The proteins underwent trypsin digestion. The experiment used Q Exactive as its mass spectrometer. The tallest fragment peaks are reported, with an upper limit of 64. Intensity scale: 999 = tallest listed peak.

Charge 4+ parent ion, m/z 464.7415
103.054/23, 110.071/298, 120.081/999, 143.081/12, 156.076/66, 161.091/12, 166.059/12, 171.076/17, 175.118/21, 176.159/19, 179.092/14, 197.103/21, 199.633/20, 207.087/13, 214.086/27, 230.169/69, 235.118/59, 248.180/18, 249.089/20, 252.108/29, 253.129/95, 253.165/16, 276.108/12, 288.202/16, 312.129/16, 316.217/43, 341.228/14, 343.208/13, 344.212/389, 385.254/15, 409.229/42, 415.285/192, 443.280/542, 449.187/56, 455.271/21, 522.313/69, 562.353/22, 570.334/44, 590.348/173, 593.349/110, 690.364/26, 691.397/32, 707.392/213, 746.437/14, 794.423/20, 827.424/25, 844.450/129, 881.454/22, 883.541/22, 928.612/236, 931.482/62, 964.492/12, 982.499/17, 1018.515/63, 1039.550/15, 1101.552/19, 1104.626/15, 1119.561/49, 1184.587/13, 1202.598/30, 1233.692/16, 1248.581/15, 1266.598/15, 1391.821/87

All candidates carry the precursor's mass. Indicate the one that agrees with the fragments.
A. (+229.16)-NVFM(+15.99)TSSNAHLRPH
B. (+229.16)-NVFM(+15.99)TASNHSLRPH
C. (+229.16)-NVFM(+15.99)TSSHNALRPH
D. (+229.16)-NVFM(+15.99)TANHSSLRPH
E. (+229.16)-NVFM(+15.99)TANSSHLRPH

(+229.16)-NVFM(+15.99)TSSHNALRPH, candidate C. Tally of matched b and y ions: 12 for A, 10 for B, 14 for C, 10 for D and 10 for E.

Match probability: 0.99
Peaks accounted for:
120.081: imm(F)
443.280: b2
344.212: b1
110.071: imm(H)
707.392: y6
415.285: a2
590.348: b3
844.450: y7
593.349: y5
253.129: y2
522.313: y4
230.169: whole tag
156.076: y1
1018.515: y9
931.482: y8
235.118: y2-H2O
1119.561: y10
316.217: a1
409.229: y3
1202.598: y11-CH4SO
252.108: int HN
690.364: y6-NH3
827.424: y7-NH3
562.353: a3
455.271: int NALR
249.089: int M(+15.99)T
1101.552: y10-H2O
312.129: int SSH
1266.598: y11
1248.581: y11-H2O
341.228: int ALR